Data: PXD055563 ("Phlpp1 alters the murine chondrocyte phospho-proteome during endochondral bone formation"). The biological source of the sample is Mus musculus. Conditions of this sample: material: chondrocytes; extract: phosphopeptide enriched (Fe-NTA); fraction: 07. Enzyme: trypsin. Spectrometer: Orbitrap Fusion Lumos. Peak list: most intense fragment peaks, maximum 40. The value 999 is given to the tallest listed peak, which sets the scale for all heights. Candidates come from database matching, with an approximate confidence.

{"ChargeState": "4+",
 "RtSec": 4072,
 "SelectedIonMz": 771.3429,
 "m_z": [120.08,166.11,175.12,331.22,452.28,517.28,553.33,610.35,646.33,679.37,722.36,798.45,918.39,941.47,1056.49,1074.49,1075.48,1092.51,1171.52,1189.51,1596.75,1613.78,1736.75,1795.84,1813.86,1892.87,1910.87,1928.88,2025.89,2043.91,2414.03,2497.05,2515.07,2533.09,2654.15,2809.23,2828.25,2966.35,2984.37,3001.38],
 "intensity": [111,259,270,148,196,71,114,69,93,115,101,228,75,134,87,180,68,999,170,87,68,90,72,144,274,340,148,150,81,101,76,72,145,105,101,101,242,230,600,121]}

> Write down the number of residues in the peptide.
Length: 23 residues.

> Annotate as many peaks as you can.
1092.51 [y(9)]; 1892.87 [b(14)-H3PO4]; 1813.86 [y(15)]; 175.12 [y(1)]; 166.11 [y(2)++]; 452.28 [b(1)]; 1074.49 [y(9)-H2O]; 1171.52 [b(8)-H3PO4]; 1928.88 [y(16)]; 331.22 [y(2)]; 1910.87 [y(16)-H2O]; 1795.84 [y(15)-H2O]; 941.47 [b(6)-H3PO4]; 679.37 [b(4)-H3PO4]; 553.33 [b(2)]; 120.08 [imm. F]; 2533.09 [y(22)-H3PO4]; 2654.15 [b(21)-H3PO4]; 2043.91 [y(17)]; 646.33 [y(5)]; 1613.78 [y(13)]; 1056.49 [b(7)-H3PO4]; 1189.51 [y(10)-H2O]; 2025.89 [y(17)-H2O]; 517.28 [y(4)]; 610.35 [b(3)]; 1596.75 [y(13)-NH3]; 1075.48 [y(9)-NH3]

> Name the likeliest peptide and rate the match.
* [TMTpro]-FTGS[Phospho]FDDDAEIHRDPYGEEADRR (99%)

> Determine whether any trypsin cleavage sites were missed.
2 (after R13 and R22).